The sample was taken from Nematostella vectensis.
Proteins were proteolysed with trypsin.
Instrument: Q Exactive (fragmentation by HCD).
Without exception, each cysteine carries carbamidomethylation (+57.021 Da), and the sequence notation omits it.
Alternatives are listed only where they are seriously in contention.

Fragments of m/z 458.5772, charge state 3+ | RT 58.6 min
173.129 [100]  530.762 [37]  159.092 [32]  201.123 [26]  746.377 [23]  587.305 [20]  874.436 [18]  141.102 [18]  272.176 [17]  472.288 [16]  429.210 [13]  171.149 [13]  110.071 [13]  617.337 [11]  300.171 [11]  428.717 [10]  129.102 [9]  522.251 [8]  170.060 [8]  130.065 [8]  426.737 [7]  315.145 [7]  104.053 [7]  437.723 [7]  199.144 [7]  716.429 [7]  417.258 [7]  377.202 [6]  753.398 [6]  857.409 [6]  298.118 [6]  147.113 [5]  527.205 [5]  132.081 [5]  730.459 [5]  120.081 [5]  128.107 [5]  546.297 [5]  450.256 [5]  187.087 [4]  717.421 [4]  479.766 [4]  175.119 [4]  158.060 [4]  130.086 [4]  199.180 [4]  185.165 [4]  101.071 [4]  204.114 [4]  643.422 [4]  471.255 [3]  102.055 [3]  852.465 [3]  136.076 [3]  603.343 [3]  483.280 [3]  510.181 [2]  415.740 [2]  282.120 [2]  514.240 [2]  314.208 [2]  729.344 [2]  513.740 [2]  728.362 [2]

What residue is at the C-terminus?
Lysine, K.

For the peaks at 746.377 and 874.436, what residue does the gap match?
Taking the difference yields 128.059, in agreement with glutamine (Q), residue mass 128.059.

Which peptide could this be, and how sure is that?
SLIWQEAENRK
Chance of being right: 0.99

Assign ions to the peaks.
a2+ 173.129 | y8++ 530.762 | imm(W) 159.092 | b2+ 201.123 | y6+ 746.377 | y9++ 587.305 | y7+ 874.436 | y7-NH3++ 429.210 | y5+ 617.337 | y5-H2O++ 300.171 | y7-H2O++ 428.717 | y1-H2O+ 129.102 | y8-NH3++ 522.251 | int(WQ) 315.145 | y7++ 437.723 | y3+ 417.258 | y7-NH3+ 857.409 | y1+ 147.113 | y4+ 546.297 | y1-NH3+ 130.086 | imm(Q) 101.071 | imm(E) 102.055 | b3+ 314.208 | y6-NH3+ 729.344 | y6-H2O+ 728.362